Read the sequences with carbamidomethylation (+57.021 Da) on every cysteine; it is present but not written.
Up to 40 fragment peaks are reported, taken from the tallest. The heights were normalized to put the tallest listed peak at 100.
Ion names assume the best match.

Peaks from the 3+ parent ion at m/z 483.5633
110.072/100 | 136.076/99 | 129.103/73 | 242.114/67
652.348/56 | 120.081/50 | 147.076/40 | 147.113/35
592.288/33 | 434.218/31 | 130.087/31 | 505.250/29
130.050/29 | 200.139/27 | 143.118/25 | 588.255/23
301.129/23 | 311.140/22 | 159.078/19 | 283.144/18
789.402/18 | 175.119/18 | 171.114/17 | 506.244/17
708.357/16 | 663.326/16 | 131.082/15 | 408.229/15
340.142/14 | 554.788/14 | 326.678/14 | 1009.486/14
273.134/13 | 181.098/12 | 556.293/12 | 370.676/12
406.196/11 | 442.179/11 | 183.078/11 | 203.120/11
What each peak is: immonium H = 110.072 | immonium Y = 136.076 | y1 = 175.119 | a2 = 273.134 | b2 = 301.129 | y4 = 434.218 | y5 = 505.250 | b4 = 588.255 | y6 = 592.288 | y7 = 663.326
Ranking:
* HYTWPTASAAMGR [0.99]
Modified residues: none
Formula: C64H93N19O18S
Matched intensity: 35%
Cleavages seen: 7 of 12
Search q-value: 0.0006
From protein: 33 kDa chaperonin (hslO, P64400)
Residues whose order the peaks leave open: H1-Y2, T3-W4, P5-T6, A10-G12

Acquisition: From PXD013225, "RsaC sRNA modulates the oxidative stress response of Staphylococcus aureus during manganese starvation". Sample from Staphylococcus aureus. Experimental condition: material: cytoplasmic proteins; method: label-free nanoLC-MS/MS. Digestion: trypsin.